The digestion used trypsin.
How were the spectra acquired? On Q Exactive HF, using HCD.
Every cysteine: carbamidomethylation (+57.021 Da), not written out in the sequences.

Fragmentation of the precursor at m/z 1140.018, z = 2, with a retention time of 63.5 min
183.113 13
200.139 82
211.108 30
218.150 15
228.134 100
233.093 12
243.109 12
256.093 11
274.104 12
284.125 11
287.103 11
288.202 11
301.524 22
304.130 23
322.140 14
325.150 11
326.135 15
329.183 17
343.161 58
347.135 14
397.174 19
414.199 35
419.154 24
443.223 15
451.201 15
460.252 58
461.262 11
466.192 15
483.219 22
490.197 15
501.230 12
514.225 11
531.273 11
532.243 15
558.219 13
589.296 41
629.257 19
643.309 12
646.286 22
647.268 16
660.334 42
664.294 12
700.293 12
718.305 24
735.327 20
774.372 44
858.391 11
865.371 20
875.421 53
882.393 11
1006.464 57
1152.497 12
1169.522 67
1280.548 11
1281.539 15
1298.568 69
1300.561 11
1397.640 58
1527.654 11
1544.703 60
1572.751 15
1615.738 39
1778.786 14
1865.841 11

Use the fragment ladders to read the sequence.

For the precursor at m/z 1140.018 in charge state 2+, the neutral mass is 2278.021 Da.

y series (read from the C-terminus; start 19.018, water plus a proton):
y2 218.150: +199.132 = tentatively A + K, order unknown
y4 460.252: +242.102 = tentatively N + Q, order unknown
y5 589.296: +129.044 = E
y6 660.334: +71.038 = A
y7 774.372: +114.038 = N
y8 875.421: +101.049 = T
y9 1006.464: +131.043 = M
y10 1169.522: +163.058 = Y
y11 1298.568: +129.046 = E
y12 1397.640: +99.072 = V
y13 1544.703: +147.063 = F
y14 1615.738: +71.035 = A
y15 1778.786: +163.048 = Y
Interval from the last y ion to the full peptide (MH+): 500.24 = a gap, left open

Series: b; read from: N-terminus; start: a proton (1.007):
b2 228.134: +227.127 = tentatively A + R, or L/I + N, or Q + V, order unknown
b3 343.161: +115.027 = D
b4 414.199: +71.038 = A
b5 501.230: +87.031 = S
b6 664.294: +163.064 = Y
b7 735.327: +71.033 = A
b8 882.393: +147.066 = F

That gives (227.127 Da)DASYAFVEYMTNAE(242.102 Da)(199.132 Da); these steps do not settle the rest.

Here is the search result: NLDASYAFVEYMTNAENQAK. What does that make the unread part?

- NL: calculated 227.127, observed 227.127
- NQ: calculated 242.102, observed 242.102
- AK: calculated 199.132, observed 199.132
Its calculated mass is 2278.021 Da, and the precursor gives 2278.021.

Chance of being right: 0.99
Annotated peaks:
m/z 200.139: a2
m/z 211.108: b2-NH3
m/z 218.150: y2
m/z 228.134: b2
m/z 233.093: int(MT)
m/z 243.109: int(NQ)
m/z 256.093: int(DAS-H2O)
m/z 274.104: int(DAS)
m/z 304.130: int(ASY-H2O)
m/z 322.140: int(ASY)
m/z 325.150: b3-H2O
m/z 326.135: b3-NH3
m/z 329.183: y3-NH3
m/z 343.161: b3
m/z 397.174: b4-NH3
m/z 414.199: b4
m/z 443.223: y4-NH3
m/z 460.252: y4
m/z 483.219: b5-H2O
m/z 501.230: b5
m/z 589.296: y5
m/z 643.309: y6-NH3
m/z 646.286: b6-H2O
m/z 647.268: b6-NH3
m/z 660.334: y6
m/z 664.294: b6
m/z 718.305: b7-NH3
m/z 735.327: b7
m/z 774.372: y7
m/z 858.391: y8-NH3
m/z 865.371: b8-NH3
m/z 875.421: y8
m/z 882.393: b8
m/z 1006.464: y9
m/z 1152.497: y10-NH3
m/z 1169.522: y10
m/z 1280.548: y11-H2O
m/z 1281.539: y11-NH3
m/z 1298.568: y11
m/z 1397.640: y12
m/z 1544.703: y13
m/z 1615.738: y14
m/z 1778.786: y15
m/z 1865.841: y16